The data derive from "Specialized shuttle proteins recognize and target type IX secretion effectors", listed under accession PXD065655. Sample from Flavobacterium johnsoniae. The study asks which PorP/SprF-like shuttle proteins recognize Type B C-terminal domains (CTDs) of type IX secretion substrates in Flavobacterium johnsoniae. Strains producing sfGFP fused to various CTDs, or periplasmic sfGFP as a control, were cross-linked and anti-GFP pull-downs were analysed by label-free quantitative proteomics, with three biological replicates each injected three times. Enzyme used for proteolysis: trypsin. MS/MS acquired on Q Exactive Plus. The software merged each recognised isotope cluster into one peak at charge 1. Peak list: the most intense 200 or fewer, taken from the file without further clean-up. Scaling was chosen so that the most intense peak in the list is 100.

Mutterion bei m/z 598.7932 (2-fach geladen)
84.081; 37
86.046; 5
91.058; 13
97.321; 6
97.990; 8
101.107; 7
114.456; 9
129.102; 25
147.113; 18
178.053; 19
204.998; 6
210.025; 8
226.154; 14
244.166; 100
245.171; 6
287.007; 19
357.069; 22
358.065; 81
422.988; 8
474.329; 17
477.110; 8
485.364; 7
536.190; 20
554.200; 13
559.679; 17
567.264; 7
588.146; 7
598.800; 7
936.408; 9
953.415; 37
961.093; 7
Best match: KSSYDVASDPK
Confidence: 0.60
Next best: something unlisted, 0.40
Fragment matches: y(1)+ = 147.113; y(2)+ = 244.166; b(9)+ = 953.415; y(1)-H2O+ = 129.102; y(2)-H2O+ = 226.154; b(9)-NH3+ = 936.408; a(1)+ = 101.107; K-NH3 immonium = 84.081; y(2)+ isotope = 245.171